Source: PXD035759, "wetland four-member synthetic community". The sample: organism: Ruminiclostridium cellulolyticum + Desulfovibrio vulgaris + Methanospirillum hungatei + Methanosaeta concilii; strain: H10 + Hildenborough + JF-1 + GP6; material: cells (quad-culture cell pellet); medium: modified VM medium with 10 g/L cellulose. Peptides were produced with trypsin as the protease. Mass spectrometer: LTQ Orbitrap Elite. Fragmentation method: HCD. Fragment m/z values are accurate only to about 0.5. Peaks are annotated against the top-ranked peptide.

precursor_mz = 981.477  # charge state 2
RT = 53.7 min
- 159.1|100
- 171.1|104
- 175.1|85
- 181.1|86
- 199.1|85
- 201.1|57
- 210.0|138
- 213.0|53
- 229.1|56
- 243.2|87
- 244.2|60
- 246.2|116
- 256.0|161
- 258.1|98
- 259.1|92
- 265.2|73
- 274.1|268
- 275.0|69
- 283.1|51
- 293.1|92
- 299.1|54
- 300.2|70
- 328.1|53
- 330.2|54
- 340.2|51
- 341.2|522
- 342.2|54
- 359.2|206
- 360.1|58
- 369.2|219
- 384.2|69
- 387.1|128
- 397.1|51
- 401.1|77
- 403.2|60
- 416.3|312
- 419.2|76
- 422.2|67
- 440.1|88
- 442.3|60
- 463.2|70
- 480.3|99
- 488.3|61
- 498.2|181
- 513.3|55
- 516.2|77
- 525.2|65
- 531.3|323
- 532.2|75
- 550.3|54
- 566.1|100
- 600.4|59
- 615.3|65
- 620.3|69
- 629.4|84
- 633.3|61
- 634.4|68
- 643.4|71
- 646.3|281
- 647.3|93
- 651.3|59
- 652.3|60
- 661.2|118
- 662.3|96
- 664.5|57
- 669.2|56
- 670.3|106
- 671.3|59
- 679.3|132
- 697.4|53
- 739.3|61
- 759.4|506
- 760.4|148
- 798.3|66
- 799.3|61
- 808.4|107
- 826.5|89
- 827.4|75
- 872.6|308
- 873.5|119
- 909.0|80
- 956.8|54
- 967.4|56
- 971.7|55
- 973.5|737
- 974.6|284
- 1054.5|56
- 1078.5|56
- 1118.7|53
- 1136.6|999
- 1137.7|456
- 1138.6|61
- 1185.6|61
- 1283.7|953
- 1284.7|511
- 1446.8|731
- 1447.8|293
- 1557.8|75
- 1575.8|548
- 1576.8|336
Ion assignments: y1 +R 175.1; y2 +A 246.2; y4 +AV 416.3; y5 +D 531.3; y6 +D 646.3; y7 +I 759.4; y8 +L 872.6; y9 +T 973.5; y10 +Y 1136.6; y11 +F 1283.7; y12 +Y 1446.8; y13 +E 1575.8; b3 +ESG 274.1; b4 +I 387.1; b5 +E 516.2; b6 +Y 679.3; b7 +F 826.5; y2-NH3 229.1; y5-H2O 513.3; y6-NH3 629.4; y10-H2O 1118.7; y13-H2O 1557.8; b2-H2O 199.1; b3-H2O 256.0; b4-H2O 369.2; b5-H2O 498.2; b6-H2O 661.2; b7-H2O 808.4; b10-H2O 1185.6; a4 359.2; a5 488.3; a6 651.3; y5 iso1 532.2; y6 iso1 647.3; y7 iso1 760.4; y9 iso1 974.6; y10 iso1 1137.7; y11 iso1 1284.7; y12 iso1 1447.8; y13 iso1 1576.8
Likeliest peptide: ESGIEYFYTLIDDAVAR 99%
PTMs: none
Monoisotopic mass: 1960.9418 Da
Bonds covered: 13 of 16
Source protein: Isocitrate dehydrogenase [NADP] (Ccel_2576, B8I6R2)
Order not shown by the fragments: E1-G3, A14-V15